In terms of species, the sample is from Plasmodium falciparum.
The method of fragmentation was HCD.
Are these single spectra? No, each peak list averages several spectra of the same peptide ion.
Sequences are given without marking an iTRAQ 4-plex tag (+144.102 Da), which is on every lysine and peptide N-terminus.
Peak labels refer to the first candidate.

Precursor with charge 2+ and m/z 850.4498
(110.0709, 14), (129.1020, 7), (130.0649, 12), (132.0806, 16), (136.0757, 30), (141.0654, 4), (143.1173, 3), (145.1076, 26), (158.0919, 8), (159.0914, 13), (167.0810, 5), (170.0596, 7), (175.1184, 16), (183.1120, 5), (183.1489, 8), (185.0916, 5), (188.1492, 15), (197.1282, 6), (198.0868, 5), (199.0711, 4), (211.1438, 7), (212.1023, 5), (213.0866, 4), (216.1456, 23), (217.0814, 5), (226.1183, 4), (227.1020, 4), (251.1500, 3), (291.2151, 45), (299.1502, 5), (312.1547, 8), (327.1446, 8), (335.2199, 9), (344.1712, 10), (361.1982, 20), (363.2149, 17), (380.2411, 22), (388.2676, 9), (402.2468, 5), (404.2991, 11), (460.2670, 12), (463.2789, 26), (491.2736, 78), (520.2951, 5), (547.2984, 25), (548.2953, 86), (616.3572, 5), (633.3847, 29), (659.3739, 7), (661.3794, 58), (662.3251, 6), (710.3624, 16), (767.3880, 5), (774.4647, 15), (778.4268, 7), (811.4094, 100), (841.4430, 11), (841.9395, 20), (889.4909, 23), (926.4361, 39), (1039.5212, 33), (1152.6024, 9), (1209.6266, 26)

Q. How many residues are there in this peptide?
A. It contains 13 residues.

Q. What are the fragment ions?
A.
* 175.12 = y1
* 361.20 = y2
* 460.27 = y3
* 547.30 = y4
* 710.36 = y5
* 811.41 = y6
* 926.44 = y7
* 1039.52 = y8
* 1152.60 = y9
* 1209.63 = y10
* 216.15 = b1
* 363.21 = b2
* 491.27 = b3
* 548.30 = b4
* 661.38 = b5
* 774.46 = b6
* 889.49 = b7
* 158.09 = y1-17
* 344.17 = y2-17
* 188.15 = a1
* 335.22 = a2
* 463.28 = a3
* 520.30 = a4
* 633.38 = a5
* 841.44 = prec-18(2+)
* 841.94 = prec-17(2+)
* 199.07 = int DT-18
* 217.08 = int DT
* 136.08 = Y immonium
* 159.09 = W immonium
* 145.11 = tag ion

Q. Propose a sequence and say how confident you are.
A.
#1 AFQGLLDTYSVWR 99%

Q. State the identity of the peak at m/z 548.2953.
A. Identity of m/z 548.2953: b4 - the first 4 residues (AFQG), charge 1+.

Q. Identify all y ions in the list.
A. y1, y2, y3, y4, y5, y6, y7, y8, y9 and y10.

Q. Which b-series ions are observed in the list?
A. b1, b2, b3, b4, b5, b6 and b7.